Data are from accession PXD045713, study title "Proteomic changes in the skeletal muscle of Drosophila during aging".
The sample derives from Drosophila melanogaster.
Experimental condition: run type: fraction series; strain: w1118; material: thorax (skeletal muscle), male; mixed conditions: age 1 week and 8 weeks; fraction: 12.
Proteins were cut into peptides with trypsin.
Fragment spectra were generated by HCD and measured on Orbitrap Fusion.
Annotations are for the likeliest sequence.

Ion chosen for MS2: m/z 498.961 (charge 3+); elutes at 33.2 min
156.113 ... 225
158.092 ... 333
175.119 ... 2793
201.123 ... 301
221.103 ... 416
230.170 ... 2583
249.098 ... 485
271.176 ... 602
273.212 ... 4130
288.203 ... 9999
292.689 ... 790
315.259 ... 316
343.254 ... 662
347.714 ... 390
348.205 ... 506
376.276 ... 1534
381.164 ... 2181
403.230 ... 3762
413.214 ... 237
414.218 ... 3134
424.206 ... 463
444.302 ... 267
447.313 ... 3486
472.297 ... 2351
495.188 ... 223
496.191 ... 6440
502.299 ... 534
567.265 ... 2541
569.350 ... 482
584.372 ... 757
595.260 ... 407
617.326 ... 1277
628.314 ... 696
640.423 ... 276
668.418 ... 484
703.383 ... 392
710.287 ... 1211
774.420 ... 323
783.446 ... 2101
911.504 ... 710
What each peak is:
  376.276 y1
  447.313 y2
  584.372 y3
  292.689 y3++
  343.254 b1
  472.297 b2
  569.350 b3
  668.418 b4
  783.446 b5
  911.504 b6
  348.205 y4-NH3++
  315.259 a1
  444.302 a2
  640.423 a4
  230.170 tag ion
Top candidate: [TMT6plex]-IEPVDQHAK[TMT6plex] - 99%
PTMs: a TMT 6/10/11-plex tag on the N-terminus and a TMT 6/10/11-plex tag on K9 | Chemical formula: C61[13C]8H113N15[15N]2O19 | Calculated monoisotopic mass: 1493.8608 Da | Share of listed intensity explained: 28% | Backbone bonds with an ion: 8 of 8 | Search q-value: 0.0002 | From protein: Ubiquinone biosynthesis O-methyltransferase, mitochondrial (Coq3, Q9VIF3) | Protein's organism: Drosophila melanogaster | Order not fixed by the main ion series: none